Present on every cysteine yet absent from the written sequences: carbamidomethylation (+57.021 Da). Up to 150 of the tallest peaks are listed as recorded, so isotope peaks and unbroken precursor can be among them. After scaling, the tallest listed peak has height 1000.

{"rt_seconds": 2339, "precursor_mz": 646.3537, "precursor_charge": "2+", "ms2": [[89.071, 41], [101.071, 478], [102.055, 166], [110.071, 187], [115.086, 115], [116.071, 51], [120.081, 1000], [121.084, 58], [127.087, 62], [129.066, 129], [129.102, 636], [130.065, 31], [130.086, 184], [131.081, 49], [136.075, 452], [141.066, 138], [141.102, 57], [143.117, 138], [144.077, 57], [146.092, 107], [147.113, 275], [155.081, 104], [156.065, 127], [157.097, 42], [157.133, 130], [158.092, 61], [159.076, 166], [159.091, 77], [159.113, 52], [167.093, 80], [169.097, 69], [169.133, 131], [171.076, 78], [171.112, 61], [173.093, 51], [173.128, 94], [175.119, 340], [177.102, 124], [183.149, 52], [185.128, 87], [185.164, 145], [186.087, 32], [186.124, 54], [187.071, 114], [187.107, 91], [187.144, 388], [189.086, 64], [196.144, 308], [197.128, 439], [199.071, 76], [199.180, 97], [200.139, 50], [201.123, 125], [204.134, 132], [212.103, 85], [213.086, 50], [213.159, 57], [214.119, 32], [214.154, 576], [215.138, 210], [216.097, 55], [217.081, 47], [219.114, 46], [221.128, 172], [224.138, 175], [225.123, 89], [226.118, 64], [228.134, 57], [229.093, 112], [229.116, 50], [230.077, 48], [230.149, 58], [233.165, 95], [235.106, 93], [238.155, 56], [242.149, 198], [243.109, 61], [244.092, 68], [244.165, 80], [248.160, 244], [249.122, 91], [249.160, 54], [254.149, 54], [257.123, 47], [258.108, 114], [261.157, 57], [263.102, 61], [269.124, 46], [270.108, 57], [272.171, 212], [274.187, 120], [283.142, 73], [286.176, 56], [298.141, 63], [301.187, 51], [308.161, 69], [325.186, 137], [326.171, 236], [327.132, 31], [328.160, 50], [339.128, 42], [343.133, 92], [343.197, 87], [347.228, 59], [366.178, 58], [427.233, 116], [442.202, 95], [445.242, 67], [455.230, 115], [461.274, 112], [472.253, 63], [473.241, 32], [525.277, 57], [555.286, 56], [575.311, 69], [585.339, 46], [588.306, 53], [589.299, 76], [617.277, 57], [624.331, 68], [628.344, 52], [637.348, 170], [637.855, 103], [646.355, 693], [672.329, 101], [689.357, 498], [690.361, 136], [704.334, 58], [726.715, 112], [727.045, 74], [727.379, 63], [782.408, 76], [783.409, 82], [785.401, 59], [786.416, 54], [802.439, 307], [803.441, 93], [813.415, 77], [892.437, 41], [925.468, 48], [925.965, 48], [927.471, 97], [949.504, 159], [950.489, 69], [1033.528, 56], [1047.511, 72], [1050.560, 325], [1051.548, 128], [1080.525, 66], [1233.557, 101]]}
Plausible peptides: {"QLTFINNNVTK": "near certain, 99%"}
Calculated monoisotopic mass: 1290.6932 Da | Precursor mass error: -0.3 ppm | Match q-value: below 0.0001 | Protein match: Damage-specific DNA binding protein 1 (DDB1, B7G6V5) | Species: Phaeodactylum tricornutum | Precursor neutral mass: 1290.693 Da
Matched peaks: 120.081 is immonium F; 646.355 is precursor^2; 129.102 is y(1)-H2O; 214.154 is a(2); 689.357 is y(6); 101.071 is a(1); 1050.560 is y(9); 802.439 is y(7); 147.113 is y(1); 248.160 is y(2); 326.171 is b(3)-NH3; 242.149 is b(2); 130.086 is y(1)-NH3; 224.138 is b(2)-H2O; 637.348 is precursor-H2O^2; 949.504 is y(8); 325.186 is b(3)-H2O; 690.361 is y(6) M+1; 461.274 is y(4); 637.855 is precursor-H2O^2 M+1; 672.329 is y(6)-NH3; 927.471 is b(8)-H2O; 442.202 is int. NNNV; 803.441 is y(7) M+1; 343.133 is int. NNN; 225.123 is b(2)-NH3; 343.197 is b(3); 575.311 is y(5); 472.253 is b(4)-H2O; 347.228 is y(3); 121.084 is immonium F M+1; 230.149 is y(2)-H2O; 1033.528 is y(9)-NH3; 328.160 is int. NNV; 585.339 is b(5)-H2O; 473.241 is b(4)-NH3

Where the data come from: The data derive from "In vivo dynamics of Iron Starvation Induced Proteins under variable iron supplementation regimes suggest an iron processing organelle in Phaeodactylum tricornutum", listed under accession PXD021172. The analysed material came from Phaeodactylum tricornutum. Sample conditions: material: cells. enzyme=trypsin. Run on Q Exactive Plus.